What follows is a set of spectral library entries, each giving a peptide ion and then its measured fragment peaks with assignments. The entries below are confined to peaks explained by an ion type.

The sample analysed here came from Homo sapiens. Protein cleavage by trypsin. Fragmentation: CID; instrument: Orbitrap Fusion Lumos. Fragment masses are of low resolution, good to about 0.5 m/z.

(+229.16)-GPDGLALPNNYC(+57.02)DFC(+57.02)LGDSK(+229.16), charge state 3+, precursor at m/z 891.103
376.34(10) (y1)
454.99(3) (y6++)
463.34(16) (y2)
464.36(3) (y2 isotope)
578.44(10) (y3)
617.41(6) (y4-H2O)
635.46(42) (y4)
636.40(13) (y4 isotope)
669.47(8) (b5)
671.32(8) (b11++)
740.47(23) (b6)
741.48(10) (b6 isotope)
747.43(3) (y10++)
748.42(19) (y5)
749.46(8) (y5 isotope)
809.14(3) (b13++)
835.53(3) (b7-H2O)
853.64(100) (b7)
854.67(61) (b7 isotope)
873.67(4) (b14-H2O++)
908.57(14) (y6)
909.83(26) (y13++)
1055.61(4) (y7)
1064.64(3) (b9)
1148.99(27) (b19++)
1170.62(4) (y8)
1171.66(4) (y8 isotope)
1178.78(5) (b10)
1330.70(6) (y9)
1331.67(6) (y9 isotope)
1341.78(5) (b11)
How sure: 99%